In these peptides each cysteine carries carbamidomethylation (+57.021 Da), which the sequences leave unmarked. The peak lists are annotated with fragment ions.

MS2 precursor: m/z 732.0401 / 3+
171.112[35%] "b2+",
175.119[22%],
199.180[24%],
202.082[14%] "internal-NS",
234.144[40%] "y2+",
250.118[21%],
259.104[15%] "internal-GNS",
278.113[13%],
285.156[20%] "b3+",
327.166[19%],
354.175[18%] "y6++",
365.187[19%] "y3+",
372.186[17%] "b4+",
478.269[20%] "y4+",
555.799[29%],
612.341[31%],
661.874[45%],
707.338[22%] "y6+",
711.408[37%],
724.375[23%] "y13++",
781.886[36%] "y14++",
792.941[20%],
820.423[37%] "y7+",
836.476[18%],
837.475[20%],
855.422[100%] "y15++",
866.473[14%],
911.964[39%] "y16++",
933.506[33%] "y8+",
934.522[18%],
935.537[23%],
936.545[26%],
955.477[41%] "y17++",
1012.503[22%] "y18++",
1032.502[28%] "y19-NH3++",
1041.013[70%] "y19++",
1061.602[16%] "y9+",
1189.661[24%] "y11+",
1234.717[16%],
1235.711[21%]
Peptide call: IGNSLFDEEGAKIINDLMSK
Estimated confidence: 99%
Close rivals: none
Elemental formula: C95H156N24O33S; Calculated mass: 2193.0987 Da; Backbone bonds with an ion: 15 of 19; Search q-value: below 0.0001; Species: Nasonia vitripennis; Observed mass: 2193.098 Da; Stretches of unproven order: G10-A11, N15-D16, S19-K20

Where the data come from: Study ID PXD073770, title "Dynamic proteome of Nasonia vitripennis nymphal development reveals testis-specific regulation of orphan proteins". The specimen is from Nasonia vitripennis. The proteins were cleaved with trypsin. Recorded on Q Exactive HF.